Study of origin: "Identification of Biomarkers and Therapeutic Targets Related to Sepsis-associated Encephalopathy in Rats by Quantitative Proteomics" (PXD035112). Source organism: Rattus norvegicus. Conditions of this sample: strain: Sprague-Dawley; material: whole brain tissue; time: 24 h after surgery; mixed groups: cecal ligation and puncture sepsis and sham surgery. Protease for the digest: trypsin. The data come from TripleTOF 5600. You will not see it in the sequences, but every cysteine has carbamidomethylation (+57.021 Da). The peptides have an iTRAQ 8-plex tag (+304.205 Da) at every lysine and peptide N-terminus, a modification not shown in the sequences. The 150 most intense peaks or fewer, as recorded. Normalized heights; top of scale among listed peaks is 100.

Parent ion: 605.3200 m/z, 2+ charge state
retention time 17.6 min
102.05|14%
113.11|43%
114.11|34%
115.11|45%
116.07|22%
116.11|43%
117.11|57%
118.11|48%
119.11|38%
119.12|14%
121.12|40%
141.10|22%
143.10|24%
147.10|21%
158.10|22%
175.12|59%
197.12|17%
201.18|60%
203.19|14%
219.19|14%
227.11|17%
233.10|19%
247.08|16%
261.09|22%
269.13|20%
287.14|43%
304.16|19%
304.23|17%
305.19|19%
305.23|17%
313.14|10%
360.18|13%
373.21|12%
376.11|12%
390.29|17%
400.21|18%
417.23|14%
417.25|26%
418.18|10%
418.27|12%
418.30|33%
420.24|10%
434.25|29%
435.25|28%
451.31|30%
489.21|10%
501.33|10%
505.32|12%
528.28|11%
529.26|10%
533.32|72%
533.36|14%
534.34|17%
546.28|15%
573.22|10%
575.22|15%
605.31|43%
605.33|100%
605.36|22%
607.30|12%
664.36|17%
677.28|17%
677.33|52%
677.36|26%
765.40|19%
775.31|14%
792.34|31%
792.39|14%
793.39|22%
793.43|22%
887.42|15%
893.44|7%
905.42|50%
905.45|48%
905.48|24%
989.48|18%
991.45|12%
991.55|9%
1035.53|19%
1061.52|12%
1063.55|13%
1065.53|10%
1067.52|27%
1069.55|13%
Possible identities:
1. LDMEIER, probability 0.99
Molecular formula: C44[13C]7H88N13[15N]O17S
Calculated monoisotopic mass: 1208.6378 Da
Order not shown by the fragments: none
Marked peaks:
113.11	reporter
114.11	reporter
115.11	reporter
116.11	reporter
117.11	reporter
118.11	reporter
119.11	reporter
119.12	reporter
121.12	reporter
175.12	y1
287.14	y2-NH3
304.16	y2
390.29	a1
400.21	y3-NH3
417.25	y3
418.30	b1
505.32	a2
528.28	y4-H2O
529.26	y4-NH3
533.32	b2
546.28	y4
664.36	b3
677.33	y5
765.40	a4
775.31	y6-NH3
792.34	y6
793.39	b4
1035.53	b6